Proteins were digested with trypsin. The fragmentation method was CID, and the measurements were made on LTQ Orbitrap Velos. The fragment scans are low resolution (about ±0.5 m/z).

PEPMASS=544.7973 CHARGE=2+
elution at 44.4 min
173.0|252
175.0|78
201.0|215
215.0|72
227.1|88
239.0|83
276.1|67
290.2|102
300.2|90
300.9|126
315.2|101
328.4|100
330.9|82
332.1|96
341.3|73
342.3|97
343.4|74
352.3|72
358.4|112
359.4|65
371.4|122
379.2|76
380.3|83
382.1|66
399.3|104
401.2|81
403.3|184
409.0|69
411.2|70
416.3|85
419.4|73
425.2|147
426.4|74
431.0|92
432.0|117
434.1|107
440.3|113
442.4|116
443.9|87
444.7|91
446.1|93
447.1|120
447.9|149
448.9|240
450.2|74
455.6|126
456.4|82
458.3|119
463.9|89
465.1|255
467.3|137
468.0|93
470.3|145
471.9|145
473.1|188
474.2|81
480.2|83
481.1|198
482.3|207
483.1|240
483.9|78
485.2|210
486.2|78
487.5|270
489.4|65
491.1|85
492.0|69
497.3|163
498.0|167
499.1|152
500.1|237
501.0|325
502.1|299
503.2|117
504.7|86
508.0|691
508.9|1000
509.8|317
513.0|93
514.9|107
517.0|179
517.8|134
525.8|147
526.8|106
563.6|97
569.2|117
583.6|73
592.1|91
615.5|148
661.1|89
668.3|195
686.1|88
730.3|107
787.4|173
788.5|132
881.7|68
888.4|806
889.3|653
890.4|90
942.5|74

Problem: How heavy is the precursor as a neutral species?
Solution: Taking the proton mass 1.00728 off the m/z and then multiplying by 2 gives 1087.580 Da.

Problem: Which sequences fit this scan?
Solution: {"TVTGDLVLDR": "99%"}

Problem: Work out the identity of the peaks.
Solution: 888.4 -> y8 | 173.0 -> a2 | 201.0 -> b2 | 485.2 -> y4-NH3 or y9-H2O++ | 787.4 -> y7 | 569.2 -> b6-H2O | 730.3 -> y6 | 290.2 -> y2 | 175.0 -> y1

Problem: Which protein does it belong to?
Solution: D-alanyl-D-alanine carboxypeptidase (dacB, Q88L37), residues 127 to 136.

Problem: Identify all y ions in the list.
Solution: y1, y2, y6, y7 and y8.

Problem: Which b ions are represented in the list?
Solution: b2.

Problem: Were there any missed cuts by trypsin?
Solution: No site was missed.